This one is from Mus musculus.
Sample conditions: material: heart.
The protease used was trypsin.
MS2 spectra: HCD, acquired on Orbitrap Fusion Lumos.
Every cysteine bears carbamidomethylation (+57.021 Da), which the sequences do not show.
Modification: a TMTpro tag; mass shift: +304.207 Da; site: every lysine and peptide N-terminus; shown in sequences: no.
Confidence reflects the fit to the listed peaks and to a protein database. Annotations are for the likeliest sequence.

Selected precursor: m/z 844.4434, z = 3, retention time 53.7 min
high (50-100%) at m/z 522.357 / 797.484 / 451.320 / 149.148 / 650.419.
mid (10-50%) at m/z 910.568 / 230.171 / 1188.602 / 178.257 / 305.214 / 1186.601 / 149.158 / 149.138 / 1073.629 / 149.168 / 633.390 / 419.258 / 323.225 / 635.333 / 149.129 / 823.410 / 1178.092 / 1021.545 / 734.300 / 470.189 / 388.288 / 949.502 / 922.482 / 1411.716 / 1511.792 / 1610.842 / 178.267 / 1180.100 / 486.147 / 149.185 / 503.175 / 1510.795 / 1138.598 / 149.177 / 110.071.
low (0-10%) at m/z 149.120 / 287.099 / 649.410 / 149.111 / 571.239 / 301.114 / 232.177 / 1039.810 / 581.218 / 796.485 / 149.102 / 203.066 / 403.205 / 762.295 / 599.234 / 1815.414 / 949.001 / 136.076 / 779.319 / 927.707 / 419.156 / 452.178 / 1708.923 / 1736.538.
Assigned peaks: y1 451.320, y2 522.357, y7 1138.598, y9 1411.716, y10 1510.795, y12 1708.923, y14++ 949.001, b1 419.258, b3 635.333, b5 823.410, b6 922.482, b7 1021.545, tag ion 305.214, y14++ isotope 949.502, y10 isotope 1511.792
Leading candidate: NTDTSVVVSWEESRDAK, 0.90
Molecular formula: C96[13C]14H177N25[15N]4O38; Calculated monoisotopic mass: 2530.3160 Da; Cleavages seen: 9 of 16; Observed mass: 2530.308 Da